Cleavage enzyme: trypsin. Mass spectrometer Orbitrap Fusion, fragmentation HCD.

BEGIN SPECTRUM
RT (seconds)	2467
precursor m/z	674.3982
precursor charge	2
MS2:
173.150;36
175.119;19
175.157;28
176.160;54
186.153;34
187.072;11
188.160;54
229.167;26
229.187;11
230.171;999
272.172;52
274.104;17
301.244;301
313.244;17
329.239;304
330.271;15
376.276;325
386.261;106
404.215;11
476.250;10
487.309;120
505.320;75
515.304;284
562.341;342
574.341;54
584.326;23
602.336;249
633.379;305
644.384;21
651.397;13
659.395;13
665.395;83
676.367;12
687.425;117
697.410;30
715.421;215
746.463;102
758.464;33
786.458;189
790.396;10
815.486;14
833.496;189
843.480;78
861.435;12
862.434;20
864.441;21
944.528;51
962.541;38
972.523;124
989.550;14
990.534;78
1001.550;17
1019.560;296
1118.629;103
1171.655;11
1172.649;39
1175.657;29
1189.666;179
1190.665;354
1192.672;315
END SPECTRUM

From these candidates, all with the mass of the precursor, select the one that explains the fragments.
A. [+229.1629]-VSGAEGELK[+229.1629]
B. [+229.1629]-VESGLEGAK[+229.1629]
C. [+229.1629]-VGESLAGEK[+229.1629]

The answer is C, [+229.1629]-VGESLAGEK[+229.1629]. Compare the matched b and y ions: 4 for A, 8 for B and 16 for C.

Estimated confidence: 99%
Annotation: 187.07 [int(GE)] | 230.17 [intact tag] | 274.10 [int(GES)] | 301.24 [a1] | 329.24 [b1] | 376.28 [y1] | 386.26 [b2] | 487.31 [a3] | 505.32 [y2] | 515.30 [b3] | 562.34 [y3] | 574.34 [a4] | 584.33 [b4-H2O] | 602.34 [b4] | 633.38 [y4] | 665.40 [precursor-H2O^2+] | 687.43 [a5] | 697.41 [b5-H2O] | 715.42 [b5] | 746.46 [y5] | 758.46 [a6] | 786.46 [b6] | 815.49 [y6-H2O] | 833.50 [y6] | 843.48 [b7] | 944.53 [y7-H2O] | 962.54 [y7] | 972.52 [b8] | 1001.55 [y8-H2O] | 1019.56 [y8]